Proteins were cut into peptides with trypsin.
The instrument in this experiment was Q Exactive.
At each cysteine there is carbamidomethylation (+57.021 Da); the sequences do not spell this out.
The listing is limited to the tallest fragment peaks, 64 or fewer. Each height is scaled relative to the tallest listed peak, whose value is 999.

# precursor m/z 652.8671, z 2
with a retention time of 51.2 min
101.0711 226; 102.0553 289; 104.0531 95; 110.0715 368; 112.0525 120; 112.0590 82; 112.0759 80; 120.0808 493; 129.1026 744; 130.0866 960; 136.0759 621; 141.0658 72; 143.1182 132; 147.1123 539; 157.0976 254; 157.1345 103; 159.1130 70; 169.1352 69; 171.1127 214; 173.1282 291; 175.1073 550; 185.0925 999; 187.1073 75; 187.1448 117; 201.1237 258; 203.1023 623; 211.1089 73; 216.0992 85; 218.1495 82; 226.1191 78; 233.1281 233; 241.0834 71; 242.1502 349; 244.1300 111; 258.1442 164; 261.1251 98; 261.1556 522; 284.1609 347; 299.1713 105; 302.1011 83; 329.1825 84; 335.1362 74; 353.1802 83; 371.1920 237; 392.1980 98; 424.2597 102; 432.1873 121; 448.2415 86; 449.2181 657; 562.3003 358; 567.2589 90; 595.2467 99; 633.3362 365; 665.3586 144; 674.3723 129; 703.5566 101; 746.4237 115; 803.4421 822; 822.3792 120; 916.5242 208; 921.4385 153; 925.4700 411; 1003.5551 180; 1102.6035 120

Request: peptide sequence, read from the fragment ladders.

At charge 2+, a precursor m/z of 652.8671 gives a neutral mass of 1303.720 Da.

The y-ion series, read from the C-terminus, with a start of 19.018 (water plus a proton):
y1 147.1123: +128.0945 = K
y2 261.1556: +114.0433 = N
y3 392.1980: +131.0424 = M
y4 449.2181: +57.0201 = G
y5 562.3003: +113.0822 = L/I
y6 633.3362: +71.0359 = A
y7 746.4237: +113.0875 = L/I
y8 803.4421: +57.0184 = G
y9 916.5242: +113.0821 = L/I
y10 1003.5551: +87.0309 = S
Taking the last y ion from MH+ leaves 301.17 = an unread stretch

So far the sequence reads [301.17]SLGLALGMNK, with masses in place of the unread parts. L = Leu or Ile.

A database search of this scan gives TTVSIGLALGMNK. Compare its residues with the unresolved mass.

- TTV: calculated 301.164, observed 301.17
Calculated mass 1303.717 Da; observed 1303.720 Da.

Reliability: very strong, 99%
Ions assigned: 104.0531 (immonium M) | 129.1026 (y1-H2O) | 130.0866 (y1-NH3) | 143.1182 (IG-CO internal) | 147.1123 (y1) | 159.1130 (VS-CO internal) | 171.1127 (IG internal) | 173.1282 (TV-CO internal) | 175.1073 (a2) | 185.0925 (b2-H2O) | 187.1073 (VS internal) | 201.1237 (TV internal) | 203.1023 (b2) | 242.1502 (GLA internal) | 244.1300 (y2-NH3) | 258.1442 (SIG internal) | 261.1556 (y2) | 284.1609 (b3-H2O) | 371.1920 (b4-H2O) | 392.1980 (y3) | 432.1873 (y4-NH3) | 449.2181 (y4) | 562.3003 (y5) | 633.3362 (y6) | 746.4237 (y7) | 803.4421 (y8) | 916.5242 (y9) | 1003.5551 (y10)